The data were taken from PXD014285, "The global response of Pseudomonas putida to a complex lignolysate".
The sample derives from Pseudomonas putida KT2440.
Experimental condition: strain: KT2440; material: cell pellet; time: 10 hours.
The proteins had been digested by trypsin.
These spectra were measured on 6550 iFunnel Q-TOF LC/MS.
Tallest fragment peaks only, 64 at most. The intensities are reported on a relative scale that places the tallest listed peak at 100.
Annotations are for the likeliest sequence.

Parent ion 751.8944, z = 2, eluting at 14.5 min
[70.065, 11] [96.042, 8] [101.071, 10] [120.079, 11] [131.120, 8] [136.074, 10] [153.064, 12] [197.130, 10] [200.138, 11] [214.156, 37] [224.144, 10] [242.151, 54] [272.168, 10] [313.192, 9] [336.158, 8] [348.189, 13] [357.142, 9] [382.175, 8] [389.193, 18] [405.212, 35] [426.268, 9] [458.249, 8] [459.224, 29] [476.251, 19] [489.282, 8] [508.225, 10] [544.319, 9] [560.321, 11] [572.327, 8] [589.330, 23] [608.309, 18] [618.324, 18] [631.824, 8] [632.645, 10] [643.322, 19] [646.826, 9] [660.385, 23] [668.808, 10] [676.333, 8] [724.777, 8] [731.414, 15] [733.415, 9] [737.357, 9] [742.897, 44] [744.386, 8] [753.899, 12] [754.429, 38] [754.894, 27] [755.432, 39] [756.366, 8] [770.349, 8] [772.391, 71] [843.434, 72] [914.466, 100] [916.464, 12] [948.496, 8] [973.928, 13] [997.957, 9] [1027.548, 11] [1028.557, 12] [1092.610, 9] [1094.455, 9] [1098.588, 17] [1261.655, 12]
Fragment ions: {"y(4)": 489.28, "y(5)": 560.32, "y(7)": 772.39, "y(8)": 843.43, "y(9)": 914.47, "y(10)": 1027.55, "y(11)": 1098.59, "y(12)": 1261.66, "b(2)": 242.15, "b(3)": 405.21, "b(4)": 476.25, "b(5)": 589.33, "b(7)": 731.41, "b(4)-NH3": 459.22, "a(1)": 101.07, "a(2)": 214.16, "parent-H2O²⁺": 742.90, "LYA internal": 348.19, "imm P": 70.07, "imm Y": 136.07, "y(10) M+1": 1028.56}
Sequences that fit:
1. QLYAIAAPDASVQR, probability 99%
PTMs: none
Chemical formula: C66H107N19O21
Calculated mass: 1501.7889 Da
Share of listed intensity explained: 54%
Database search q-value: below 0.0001
Source protein: Spermidine/putrescine ABC transporter-periplasmic subunit (spuD, Q88CJ9)
Taxon: Pseudomonas putida
Neutral mass: 1501.774 Da
Stretches of unproven order: Q1-L2, P8-D9, S11-R14